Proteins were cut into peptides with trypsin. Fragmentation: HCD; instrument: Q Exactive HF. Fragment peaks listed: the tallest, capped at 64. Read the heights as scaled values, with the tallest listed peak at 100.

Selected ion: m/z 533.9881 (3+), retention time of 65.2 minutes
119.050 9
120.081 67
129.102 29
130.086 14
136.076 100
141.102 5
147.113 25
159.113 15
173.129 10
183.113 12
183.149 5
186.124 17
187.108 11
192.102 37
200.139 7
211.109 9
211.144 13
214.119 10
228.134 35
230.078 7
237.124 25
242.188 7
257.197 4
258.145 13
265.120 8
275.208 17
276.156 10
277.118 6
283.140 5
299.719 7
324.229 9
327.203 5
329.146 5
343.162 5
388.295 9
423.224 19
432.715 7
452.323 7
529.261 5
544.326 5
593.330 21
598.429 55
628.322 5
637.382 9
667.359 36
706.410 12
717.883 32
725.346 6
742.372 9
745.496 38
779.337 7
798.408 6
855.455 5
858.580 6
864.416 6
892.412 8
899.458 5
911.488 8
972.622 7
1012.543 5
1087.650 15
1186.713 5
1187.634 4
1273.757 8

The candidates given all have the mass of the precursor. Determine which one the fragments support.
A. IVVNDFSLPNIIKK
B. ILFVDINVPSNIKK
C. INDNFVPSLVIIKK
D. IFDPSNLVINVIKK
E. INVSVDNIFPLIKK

Choose E, INVSVDNIFPLIKK. Number of matched b and y ions: 3 for A, 3 for B, 5 for C, 3 for D and 18 for E.

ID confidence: firm, 99%
Peaks accounted for:
120.081	imm. F
598.429	y5
745.496	y6
228.134	b2
129.102	y1-H2O
147.113	y1
275.208	y2
1087.650	y9
130.086	y1-NH3
211.109	b2-NH3
637.382	y11^2+
324.229	internal PLI
742.372	b7
388.295	y3
1273.757	y11
972.622	y8
452.323	internal PLIK
299.719	y5^2+
200.139	a2
858.580	y7
725.346	b7-NH3
855.455	b8
343.162	internal DNI
327.203	b3
1186.713	y10
628.322	b6
544.326	y9^2+
329.146	internal VDN
257.197	y2-H2O
Probably mixed in: YTADRDGILGIFEK, charge 3, m/z 533.28; its peaks: b2 265.120, y2 276.156, y3 423.224, y5 593.330, y6 706.410, b7 779.337, b8 892.412